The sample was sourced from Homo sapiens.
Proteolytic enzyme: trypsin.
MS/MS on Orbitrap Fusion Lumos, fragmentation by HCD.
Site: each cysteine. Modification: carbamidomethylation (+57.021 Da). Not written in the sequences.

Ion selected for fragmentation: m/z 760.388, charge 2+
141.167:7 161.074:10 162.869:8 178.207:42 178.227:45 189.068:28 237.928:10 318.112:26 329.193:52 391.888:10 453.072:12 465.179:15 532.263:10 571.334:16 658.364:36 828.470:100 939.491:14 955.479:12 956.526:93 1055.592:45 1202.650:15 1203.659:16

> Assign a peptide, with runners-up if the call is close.
#1 GMEFVQGLSK(gg)PGR	0.99

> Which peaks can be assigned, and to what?
- 329.19: y3
- 571.33: y4
- 658.36: y5
- 828.47: y7
- 956.53: y8
- 1055.59: y9
- 1202.65: y10
- 189.07: b2
- 318.11: b3
- 465.18: b4
- 939.49: y8-NH3
- 161.07: a2
- 1203.66: y10 13C

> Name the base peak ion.
The signal at m/z 828.470 is annotated y7: the last 7 residues (GLSKPGR), charge 1+.

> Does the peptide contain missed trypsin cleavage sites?
None were missed.